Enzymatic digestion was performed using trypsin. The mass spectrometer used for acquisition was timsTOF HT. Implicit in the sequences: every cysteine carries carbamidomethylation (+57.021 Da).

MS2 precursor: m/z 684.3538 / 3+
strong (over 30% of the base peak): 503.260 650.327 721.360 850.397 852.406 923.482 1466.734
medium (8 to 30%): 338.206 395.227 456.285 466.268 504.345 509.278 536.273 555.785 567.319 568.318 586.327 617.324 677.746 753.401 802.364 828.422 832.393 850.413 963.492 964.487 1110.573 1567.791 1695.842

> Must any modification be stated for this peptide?
Yes, the peptide has deamidation on N17.

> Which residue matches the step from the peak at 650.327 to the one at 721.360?
The gap is 71.033, which matches alanine (A), residue mass 71.037.

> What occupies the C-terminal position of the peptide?
Residue: arginine (R).

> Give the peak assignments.
503.260 = y5, 650.327 = y6 +F, 721.360 = y7 +A, 850.413 = y8 +E, 963.492 = y9 +L, 1110.573 = y10 +F, 555.785 = y10++, 1466.734 = y14, 1567.791 = y15 +T, 1695.842 = y17 +GA, 832.393 = y8-H2O, 338.206 = b3-H2O, 395.227 = b4-H2O, 466.268 = b5-H2O, 567.319 = b6-H2O, 923.482 = b10-H2O

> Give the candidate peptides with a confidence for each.
ELIGATPASTFLEAFGN[Deamidated]GVR
Match probability: 95%
Competing matches: none